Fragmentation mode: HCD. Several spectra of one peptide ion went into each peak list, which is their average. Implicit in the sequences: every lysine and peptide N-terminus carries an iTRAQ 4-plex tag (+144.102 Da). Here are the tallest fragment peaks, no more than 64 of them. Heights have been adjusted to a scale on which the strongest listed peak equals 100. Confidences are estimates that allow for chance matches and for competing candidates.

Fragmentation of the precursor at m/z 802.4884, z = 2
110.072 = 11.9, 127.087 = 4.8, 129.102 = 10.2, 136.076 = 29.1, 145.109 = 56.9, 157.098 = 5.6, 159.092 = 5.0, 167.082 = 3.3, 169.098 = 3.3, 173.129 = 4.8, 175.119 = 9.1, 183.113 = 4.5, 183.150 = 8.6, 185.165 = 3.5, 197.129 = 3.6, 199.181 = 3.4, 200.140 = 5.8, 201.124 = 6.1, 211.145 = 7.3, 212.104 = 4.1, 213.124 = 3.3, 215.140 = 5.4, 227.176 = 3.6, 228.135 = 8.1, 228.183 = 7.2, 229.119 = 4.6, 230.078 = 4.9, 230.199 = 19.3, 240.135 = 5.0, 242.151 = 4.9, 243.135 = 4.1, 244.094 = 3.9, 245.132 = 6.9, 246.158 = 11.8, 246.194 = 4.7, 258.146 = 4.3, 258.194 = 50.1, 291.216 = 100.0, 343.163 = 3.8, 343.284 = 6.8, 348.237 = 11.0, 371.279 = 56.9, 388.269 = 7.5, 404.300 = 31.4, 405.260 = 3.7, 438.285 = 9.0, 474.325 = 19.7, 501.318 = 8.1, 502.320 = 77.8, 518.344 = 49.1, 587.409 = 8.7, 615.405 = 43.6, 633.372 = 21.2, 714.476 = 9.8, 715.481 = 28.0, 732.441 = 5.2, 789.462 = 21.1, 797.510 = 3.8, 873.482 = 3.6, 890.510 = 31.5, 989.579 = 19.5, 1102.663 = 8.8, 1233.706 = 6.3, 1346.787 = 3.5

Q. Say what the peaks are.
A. 291.216 -> y1 +K; 404.300 -> y2 +I; 518.344 -> y3 +N; 633.372 -> y4 +D; 732.441 -> y5 +V; 789.462 -> y6 +G; 890.510 -> y7 +T; 989.579 -> y8 +V; 1102.663 -> y9 +L; 1233.706 -> y10 +M; 1346.787 -> y11 +I; 258.194 -> b1 +L; 371.279 -> b2 +I; 502.320 -> b3 +M; 615.405 -> b4 +L; 714.476 -> b5 +V; 501.318 -> y3-NH3; 873.482 -> y7-NH3; 797.510 -> b6-H2O; 230.199 -> a1; 343.284 -> a2; 474.325 -> a3; 587.409 -> a4; 129.102 -> internal GV-CO; 157.098 -> internal GV; 173.129 -> internal VT-CO; 183.113 -> internal VT-H2O; 200.140 -> internal NI-CO; 201.124 -> internal VT; 228.135 -> internal NI; 230.078 -> internal DN; 240.135 -> internal VTG-H2O; 245.132 -> internal IM; 258.146 -> internal VTG; 343.163 -> internal DNI; 145.109 -> cleaved tag

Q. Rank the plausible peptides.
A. LIMLVTGVDNIK, 0.99

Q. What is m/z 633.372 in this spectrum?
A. You are looking at y4 at m/z 633.372, which corresponds to the last 4 residues (DNIK), charge 1+.

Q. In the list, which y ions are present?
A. y1, y2, y3, y4, y5, y6, y7, y8, y9, y10 and y11.

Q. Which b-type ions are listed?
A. b1, b2, b3, b4 and b5.